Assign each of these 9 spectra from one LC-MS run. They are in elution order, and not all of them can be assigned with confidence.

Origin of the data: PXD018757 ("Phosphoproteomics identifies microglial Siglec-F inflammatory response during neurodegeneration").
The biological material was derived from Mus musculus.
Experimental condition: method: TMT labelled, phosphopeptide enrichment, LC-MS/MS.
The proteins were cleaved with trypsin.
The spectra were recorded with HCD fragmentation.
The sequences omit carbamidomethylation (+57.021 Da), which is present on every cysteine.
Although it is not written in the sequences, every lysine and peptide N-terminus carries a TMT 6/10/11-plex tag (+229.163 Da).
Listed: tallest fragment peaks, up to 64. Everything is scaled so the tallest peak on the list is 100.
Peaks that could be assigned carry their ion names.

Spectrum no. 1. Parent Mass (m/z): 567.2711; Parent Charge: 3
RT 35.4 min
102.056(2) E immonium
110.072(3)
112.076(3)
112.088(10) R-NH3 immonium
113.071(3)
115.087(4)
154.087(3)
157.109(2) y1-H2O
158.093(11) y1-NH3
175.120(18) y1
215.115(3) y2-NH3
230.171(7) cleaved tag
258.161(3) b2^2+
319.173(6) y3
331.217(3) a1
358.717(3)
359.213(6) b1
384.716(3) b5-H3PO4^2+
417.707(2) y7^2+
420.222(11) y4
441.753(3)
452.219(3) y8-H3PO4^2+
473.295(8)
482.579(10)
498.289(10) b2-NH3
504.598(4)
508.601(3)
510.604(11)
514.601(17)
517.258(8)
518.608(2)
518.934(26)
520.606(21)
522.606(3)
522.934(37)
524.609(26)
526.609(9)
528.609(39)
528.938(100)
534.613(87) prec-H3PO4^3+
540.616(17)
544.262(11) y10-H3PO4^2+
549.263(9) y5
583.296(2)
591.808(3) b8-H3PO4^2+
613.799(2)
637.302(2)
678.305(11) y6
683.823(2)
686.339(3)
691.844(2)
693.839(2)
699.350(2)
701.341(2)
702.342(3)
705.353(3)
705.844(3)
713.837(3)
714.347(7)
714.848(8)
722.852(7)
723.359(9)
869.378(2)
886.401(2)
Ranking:
#1 ERPSS(ph)REETSGR | 90%
#2 ERPS(ph)SREETSGR | 10%
The site of the modification is ambiguous.
Calculated mass: 1698.7889 Da
Precursor error: +1.5 ppm

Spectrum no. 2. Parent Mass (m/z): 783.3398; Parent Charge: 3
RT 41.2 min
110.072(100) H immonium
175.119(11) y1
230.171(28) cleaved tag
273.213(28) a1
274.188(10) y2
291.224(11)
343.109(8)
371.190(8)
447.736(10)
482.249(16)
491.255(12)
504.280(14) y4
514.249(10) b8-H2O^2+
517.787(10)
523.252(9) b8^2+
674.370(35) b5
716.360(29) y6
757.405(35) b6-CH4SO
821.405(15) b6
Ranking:
#1 AQSSAM(ox)HSVSSM(ox)S(ph)PDTEVR | 55%
#2 AQSSAM(ox)HSVSS(ph)M(ox)SPDTEVR | 10%
#3 AQSSAM(ox)HSVS(ph)SM(ox)SPDTEVR | 10%
#4 AQSSAM(ox)HS(ph)VSSM(ox)SPDTEVR | 10%
The site of the modification is ambiguous.

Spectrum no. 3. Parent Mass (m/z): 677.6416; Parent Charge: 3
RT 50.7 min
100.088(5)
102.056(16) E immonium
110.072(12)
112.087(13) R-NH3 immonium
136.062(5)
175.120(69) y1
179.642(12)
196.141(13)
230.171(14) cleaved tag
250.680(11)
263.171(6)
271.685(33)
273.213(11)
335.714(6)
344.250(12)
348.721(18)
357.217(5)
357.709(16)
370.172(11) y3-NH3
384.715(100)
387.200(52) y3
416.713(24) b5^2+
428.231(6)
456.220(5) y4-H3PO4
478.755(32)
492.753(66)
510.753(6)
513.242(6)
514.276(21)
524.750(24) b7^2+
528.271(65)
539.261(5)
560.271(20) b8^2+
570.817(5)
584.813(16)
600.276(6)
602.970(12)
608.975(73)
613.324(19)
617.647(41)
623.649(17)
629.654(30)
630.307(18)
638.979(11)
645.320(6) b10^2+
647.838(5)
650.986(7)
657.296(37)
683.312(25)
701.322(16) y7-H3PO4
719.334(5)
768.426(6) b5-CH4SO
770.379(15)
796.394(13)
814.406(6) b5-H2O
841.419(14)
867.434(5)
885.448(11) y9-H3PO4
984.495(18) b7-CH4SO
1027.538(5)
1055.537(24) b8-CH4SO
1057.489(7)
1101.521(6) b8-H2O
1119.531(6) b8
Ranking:
#1 RPSM(ox)DSEALGSTS(ph)PDR | 95%
Calculated mass: 2029.8979 Da
Precursor error: +2.5 ppm

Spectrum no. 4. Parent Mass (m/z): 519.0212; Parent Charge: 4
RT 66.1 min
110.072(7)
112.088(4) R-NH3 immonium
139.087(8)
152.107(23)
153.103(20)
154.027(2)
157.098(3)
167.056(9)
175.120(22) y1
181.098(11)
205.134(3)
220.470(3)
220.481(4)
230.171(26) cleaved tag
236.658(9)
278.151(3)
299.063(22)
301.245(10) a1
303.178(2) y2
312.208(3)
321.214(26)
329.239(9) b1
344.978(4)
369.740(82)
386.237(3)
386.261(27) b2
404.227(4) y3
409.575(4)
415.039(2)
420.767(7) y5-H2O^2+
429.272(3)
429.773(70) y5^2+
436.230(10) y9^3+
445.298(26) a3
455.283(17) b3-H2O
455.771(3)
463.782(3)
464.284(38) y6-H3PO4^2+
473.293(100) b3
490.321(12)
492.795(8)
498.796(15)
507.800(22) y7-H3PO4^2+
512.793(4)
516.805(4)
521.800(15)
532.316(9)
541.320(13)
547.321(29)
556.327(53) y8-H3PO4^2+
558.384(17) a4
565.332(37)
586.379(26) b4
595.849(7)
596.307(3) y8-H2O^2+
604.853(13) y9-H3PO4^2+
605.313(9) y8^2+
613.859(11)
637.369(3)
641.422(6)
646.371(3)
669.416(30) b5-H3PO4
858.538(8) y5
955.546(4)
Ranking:
#1 VGSLT(ph)PPSS(ph)PKTQR | 95%
Calculated mass: 2072.0474 Da
Precursor error: +4.0 ppm

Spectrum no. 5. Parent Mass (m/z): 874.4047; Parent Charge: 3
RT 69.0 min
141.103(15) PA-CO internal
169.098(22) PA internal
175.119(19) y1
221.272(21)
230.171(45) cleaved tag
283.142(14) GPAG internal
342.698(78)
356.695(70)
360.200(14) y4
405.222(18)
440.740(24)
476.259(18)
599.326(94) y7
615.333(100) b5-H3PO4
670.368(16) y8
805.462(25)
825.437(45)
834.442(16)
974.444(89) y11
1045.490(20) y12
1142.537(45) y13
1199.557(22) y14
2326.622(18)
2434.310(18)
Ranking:
#1 STAGS(ph)PPAAAGSGTGPAGSCAPAAGAGR | 75%
#2 S(ph)TAGSPPAAAGSGTGPAGSCAPAAGAGR | 10%
The site of the modification is ambiguous.

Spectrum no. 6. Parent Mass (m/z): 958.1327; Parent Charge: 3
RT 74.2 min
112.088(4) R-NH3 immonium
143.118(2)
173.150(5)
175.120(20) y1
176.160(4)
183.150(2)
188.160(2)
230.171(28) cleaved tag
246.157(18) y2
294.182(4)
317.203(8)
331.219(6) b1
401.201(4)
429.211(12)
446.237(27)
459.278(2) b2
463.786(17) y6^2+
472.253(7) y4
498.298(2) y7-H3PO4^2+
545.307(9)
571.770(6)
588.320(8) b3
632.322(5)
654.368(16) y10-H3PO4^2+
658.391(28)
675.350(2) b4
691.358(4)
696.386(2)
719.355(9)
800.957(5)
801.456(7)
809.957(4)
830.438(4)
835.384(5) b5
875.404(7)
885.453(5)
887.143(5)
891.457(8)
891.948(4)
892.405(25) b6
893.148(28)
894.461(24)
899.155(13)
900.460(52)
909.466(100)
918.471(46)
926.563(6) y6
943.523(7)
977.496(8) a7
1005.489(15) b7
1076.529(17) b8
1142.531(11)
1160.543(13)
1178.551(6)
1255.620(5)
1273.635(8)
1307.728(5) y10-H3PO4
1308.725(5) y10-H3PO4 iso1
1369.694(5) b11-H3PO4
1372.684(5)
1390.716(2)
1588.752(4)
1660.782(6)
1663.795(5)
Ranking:
#1 TQESCGIAPLT(ph)PSQS(ph)PKPEAR | 95%
Calculated mass: 2871.3645 Da
Precursor error: +4.1 ppm

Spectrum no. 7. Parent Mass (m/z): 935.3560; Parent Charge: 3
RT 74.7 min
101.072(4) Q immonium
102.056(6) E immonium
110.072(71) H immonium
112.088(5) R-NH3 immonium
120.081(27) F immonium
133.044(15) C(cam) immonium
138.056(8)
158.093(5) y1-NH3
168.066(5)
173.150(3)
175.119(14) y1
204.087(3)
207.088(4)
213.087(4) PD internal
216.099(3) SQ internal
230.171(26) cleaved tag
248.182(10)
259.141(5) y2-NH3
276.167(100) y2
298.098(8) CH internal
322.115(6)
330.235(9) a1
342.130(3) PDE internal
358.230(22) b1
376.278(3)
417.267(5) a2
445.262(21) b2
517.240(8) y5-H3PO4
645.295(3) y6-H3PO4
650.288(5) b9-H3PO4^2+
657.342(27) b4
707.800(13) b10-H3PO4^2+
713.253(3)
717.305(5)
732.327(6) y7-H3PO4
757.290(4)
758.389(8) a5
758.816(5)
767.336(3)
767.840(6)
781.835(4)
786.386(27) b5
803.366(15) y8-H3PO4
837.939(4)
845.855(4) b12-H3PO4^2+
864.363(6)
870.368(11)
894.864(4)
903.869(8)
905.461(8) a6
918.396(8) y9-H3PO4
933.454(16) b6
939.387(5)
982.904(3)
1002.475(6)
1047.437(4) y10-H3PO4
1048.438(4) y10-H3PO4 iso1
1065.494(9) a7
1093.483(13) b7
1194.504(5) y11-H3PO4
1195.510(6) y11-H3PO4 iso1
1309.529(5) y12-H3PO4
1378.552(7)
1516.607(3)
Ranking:
#1 QSPDEFCHS(ph)DFEDASQGS(ph)DTR | 90%
#2 QSPDEFCHS(ph)DFEDAS(ph)QGSDTR | 5%
The site of the modification is ambiguous.
Calculated mass: 2803.0309 Da
Precursor error: +5.4 ppm

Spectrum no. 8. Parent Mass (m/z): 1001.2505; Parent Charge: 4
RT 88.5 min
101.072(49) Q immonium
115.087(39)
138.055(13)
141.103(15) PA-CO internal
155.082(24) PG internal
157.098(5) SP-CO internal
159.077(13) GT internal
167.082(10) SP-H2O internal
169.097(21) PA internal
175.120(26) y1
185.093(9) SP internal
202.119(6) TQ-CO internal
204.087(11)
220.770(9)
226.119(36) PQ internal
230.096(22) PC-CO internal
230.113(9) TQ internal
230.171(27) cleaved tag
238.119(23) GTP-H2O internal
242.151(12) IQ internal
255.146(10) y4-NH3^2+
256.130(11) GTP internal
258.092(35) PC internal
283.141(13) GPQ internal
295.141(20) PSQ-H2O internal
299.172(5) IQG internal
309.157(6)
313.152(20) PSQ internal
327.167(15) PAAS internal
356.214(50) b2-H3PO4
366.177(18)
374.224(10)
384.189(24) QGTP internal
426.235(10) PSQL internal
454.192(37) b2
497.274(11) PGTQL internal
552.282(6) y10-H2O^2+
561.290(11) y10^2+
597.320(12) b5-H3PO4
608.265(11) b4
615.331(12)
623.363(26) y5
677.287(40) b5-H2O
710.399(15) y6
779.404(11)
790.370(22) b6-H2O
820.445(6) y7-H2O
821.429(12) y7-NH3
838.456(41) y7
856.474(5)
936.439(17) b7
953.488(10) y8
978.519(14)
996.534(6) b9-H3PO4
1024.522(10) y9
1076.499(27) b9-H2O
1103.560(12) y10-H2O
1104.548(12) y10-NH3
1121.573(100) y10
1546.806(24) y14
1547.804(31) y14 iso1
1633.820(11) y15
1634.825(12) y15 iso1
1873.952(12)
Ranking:
#1 GS(ph)PGSIQGTPCPGTQLGPQPAASPSQLPADQSPHTLR | 90%
Calculated mass: 4000.9305 Da
Precursor error: +10.6 ppm

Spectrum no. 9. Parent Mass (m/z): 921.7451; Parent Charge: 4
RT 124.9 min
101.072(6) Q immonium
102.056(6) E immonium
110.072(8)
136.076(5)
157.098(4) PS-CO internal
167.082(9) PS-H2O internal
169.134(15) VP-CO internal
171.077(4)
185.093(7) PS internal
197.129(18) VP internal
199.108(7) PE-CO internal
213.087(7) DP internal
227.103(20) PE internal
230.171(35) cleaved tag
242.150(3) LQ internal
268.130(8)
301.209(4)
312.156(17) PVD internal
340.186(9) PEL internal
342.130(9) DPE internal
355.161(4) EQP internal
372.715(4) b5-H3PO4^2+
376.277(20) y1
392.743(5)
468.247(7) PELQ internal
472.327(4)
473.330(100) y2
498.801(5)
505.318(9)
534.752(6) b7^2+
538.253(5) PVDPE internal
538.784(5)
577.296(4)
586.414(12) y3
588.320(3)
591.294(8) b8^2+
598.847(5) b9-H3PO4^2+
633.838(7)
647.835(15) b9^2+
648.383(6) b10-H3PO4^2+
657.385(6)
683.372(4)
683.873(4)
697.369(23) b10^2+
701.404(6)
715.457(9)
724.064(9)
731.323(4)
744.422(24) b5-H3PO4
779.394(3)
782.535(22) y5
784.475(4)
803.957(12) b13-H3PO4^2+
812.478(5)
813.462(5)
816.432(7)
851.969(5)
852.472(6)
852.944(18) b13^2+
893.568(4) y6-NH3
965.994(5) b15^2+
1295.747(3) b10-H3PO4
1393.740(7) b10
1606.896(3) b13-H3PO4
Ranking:
#1 SSTRT(ph)PELIVPVDPELQPSTSTEQPVIPK | 55%
#2 SS(ph)TRTPELIVPVDPELQPSTSTEQPVIPK | 15%
#3 S(ph)STRTPELIVPVDPELQPSTSTEQPVIPK | 10%
#4 SST(ph)RTPELIVPVDPELQPSTSTEQPVIPK | 10%
The site of the modification is ambiguous.